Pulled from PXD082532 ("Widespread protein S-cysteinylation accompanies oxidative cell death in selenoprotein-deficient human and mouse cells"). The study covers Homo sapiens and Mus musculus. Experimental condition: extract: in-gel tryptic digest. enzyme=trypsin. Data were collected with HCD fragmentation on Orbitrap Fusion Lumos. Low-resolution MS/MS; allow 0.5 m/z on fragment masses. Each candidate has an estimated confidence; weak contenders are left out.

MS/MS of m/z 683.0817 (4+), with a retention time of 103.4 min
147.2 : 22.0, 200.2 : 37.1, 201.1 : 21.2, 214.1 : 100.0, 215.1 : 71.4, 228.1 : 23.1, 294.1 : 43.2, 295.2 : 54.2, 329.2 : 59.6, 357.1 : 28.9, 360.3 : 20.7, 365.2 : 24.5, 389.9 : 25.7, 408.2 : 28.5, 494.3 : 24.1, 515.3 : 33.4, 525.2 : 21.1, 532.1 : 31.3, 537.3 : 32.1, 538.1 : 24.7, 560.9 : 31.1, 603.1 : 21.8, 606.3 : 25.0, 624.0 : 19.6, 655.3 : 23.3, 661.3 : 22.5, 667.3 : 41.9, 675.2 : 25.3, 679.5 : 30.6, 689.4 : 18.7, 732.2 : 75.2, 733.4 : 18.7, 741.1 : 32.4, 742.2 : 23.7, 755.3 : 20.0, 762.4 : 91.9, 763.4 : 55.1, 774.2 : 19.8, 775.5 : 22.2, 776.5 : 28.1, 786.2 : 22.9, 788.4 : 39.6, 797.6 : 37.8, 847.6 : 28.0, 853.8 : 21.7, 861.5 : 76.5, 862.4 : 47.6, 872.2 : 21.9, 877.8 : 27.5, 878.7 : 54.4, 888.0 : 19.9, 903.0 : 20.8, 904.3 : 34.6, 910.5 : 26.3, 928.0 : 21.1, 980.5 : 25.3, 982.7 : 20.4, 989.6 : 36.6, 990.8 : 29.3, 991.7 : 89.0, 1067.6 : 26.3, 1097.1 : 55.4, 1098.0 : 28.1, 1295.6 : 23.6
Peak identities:
y1+ 147.2
y2+ 294.1
y3+ 365.2
y6+ 762.4
y7+ 861.5
y8+ 989.6
y14++ 877.8
y16+++ 661.3
y18++ 1097.1
b2+ 295.2
b3+ 408.2
b4+ 537.3
b12++ 741.1
b13++ 797.6
b13+++ 532.1
b15+++ 624.0
a5+ 606.3
y4-H2O+ or b12+++ 494.3
y6+ 13C 763.4
y7+ 13C 862.4
Peptide: FM[Oxidation]LEPDPEHRPDIFQVSYFAFK - confident
Modified residues: oxidation on M2
Calculated monoisotopic mass: 2728.2996 Da
Mass error: -0.7 ppm
Matched intensity: 36%
Bonds covered: 13 of 21
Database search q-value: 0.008
Protein: BMP-2-inducible protein kinase (BMP2K, Q9NSY1)
Residues: 296-317